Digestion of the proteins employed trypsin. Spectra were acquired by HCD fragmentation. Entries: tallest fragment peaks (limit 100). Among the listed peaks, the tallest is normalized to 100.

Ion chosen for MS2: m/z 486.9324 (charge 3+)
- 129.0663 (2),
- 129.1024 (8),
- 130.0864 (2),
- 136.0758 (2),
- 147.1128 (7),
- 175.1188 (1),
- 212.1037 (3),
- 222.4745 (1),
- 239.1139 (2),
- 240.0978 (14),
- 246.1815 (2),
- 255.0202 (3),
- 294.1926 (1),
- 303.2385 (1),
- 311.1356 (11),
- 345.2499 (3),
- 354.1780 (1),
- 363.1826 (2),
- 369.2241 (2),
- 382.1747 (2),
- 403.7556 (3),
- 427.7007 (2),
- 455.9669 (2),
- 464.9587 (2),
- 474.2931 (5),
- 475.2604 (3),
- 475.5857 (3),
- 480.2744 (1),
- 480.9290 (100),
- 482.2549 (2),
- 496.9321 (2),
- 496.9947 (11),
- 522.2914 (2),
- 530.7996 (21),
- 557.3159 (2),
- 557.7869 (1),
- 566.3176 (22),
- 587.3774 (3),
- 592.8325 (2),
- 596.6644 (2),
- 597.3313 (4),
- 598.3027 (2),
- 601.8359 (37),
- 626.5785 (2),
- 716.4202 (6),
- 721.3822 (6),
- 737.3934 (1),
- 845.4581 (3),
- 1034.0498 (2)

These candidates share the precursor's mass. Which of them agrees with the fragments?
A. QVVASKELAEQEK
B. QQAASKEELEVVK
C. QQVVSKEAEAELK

Answer: B
Matching the b and y ions to the spectrum gives 1 for A, 11 for B and 2 for C.

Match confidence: 99%
Identified fragments:
m/z 147.11: y1
m/z 246.18: y2
m/z 345.25: y3
m/z 474.29: y4
m/z 587.38: y5
m/z 294.19: y5²⁺
m/z 716.42: y6
m/z 845.46: y7
m/z 530.80: y9²⁺
m/z 566.32: y10²⁺
m/z 601.84: y11²⁺
m/z 129.10: y1-H2O
m/z 130.09: y1-NH3
m/z 557.32: y10-H2O²⁺
m/z 592.83: y11-H2O²⁺
m/z 239.11: b2-H2O
m/z 240.10: b2-NH3
m/z 311.14: b3-NH3
m/z 382.17: b4-NH3
m/z 363.18: b7-H2O²⁺
m/z 427.70: b8-H2O²⁺
m/z 598.30: b11-H2O²⁺
m/z 480.93: parent-H2O³⁺